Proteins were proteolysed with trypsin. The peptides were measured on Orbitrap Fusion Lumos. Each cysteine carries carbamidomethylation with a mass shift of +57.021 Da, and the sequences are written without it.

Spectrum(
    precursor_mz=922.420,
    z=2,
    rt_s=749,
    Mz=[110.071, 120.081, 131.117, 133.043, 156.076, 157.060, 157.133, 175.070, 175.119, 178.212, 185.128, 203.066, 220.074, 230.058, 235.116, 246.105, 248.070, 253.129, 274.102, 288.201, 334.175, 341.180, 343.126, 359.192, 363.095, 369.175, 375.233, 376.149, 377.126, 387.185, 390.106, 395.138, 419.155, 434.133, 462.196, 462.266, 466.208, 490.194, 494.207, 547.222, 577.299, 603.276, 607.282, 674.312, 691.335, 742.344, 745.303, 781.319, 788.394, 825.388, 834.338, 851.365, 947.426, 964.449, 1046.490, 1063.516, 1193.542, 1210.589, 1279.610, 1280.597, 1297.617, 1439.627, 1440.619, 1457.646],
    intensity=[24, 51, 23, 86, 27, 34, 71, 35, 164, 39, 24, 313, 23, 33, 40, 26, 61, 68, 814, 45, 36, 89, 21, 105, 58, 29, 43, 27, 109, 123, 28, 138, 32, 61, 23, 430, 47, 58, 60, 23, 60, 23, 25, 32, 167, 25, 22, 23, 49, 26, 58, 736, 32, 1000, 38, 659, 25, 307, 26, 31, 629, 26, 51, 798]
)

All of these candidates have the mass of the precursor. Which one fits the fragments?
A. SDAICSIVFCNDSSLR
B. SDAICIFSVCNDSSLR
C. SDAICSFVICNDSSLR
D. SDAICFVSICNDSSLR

The answer is SDAICSFVICNDSSLR, option C.

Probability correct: 99%
Assigned peaks: F immonium at 120.081, C(cam) immonium at 133.043, internal-AI-CO at 157.133, a(2) at 175.070, y(1) at 175.119, internal-AI at 185.128, b(2) at 203.066, internal-CS-CO at 220.074, internal-CS-H2O at 230.058, a(3) at 246.105, internal-CS at 248.070, b(3) at 274.102, y(2) at 288.201, internal-SFV at 334.175, a(4) at 359.192, b(4)-H2O at 369.175, y(3) at 375.233, internal-CSF-H2O at 377.126, b(4) at 387.185, internal-CND at 390.106, internal-CSF at 395.138, y(4) at 462.266, internal-CSFV at 494.207, b(5) at 547.222, y(5) at 577.299, y(6)-NH3 at 674.312, y(6) at 691.335, b(7) at 781.319, y(7)-NH3 at 834.338, y(7) at 851.365, y(8)-NH3 at 947.426, y(8) at 964.449, y(9)-NH3 at 1046.490, y(9) at 1063.516, y(10) at 1210.589, y(11)-H2O at 1279.610, y(11)-NH3 at 1280.597, y(11) at 1297.617, y(12)-H2O at 1439.627, y(12)-NH3 at 1440.619, y(12) at 1457.646